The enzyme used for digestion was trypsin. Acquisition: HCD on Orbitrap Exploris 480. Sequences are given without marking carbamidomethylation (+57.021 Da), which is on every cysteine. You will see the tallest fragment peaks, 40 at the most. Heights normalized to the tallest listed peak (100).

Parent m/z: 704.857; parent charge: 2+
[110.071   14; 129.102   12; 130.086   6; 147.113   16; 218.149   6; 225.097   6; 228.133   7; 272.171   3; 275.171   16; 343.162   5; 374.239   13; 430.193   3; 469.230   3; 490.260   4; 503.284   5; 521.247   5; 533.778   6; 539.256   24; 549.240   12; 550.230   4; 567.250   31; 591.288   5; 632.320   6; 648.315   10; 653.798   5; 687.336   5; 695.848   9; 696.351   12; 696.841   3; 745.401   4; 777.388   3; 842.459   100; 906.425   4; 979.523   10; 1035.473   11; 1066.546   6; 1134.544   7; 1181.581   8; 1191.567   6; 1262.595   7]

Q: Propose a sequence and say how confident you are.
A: LNDSHPIEEVGAK
Match probability: 99%
Other candidates: none

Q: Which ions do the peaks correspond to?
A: 842.46 (y8+) | 567.25 (b5+) | 539.26 (a5+) | 147.11 (y1+) | 275.17 (y3+) | 110.07 (Imm-H) | 374.24 (y4+) | 549.24 (b5-H2O+) | 129.10 (y1-H2O+) | 696.35 (p-NH3++) | 1035.47 (b9+) | 648.32 (y12++) | 979.52 (y9+) | 695.85 (p-H2O++) | 1181.58 (y11+) | 228.13 (b2+) | 1262.60 (b12+) | 1134.54 (b10+) | 533.78 (y10++) | 130.09 (y1-NH3+) | 225.10 (internal SH) | 218.15 (y2+) | 1066.55 (y10+) | 632.32 (y6+) | 1191.57 (b11+) | 343.16 (b3+) | 591.29 (y11++) | 503.28 (y5+) | 490.26 (y9++) | 906.43 (b8+) | 745.40 (y7+) | 550.23 (b5-NH3+) | 430.19 (b4+) | 469.23 (internal PIEE) | 777.39 (b7+)

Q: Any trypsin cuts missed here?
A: No missed sites.

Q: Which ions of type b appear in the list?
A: b2, b3, b4, b5, b7, b8, b9, b10, b11 and b12.

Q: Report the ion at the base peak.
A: m/z 842.459 = y8+; the last 8 residues (PIEEVGAK), charge 1+.

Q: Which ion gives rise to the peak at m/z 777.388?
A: Peak at m/z 777.388, assigned b7+: the first 7 residues (LNDSHPI), charge 1+.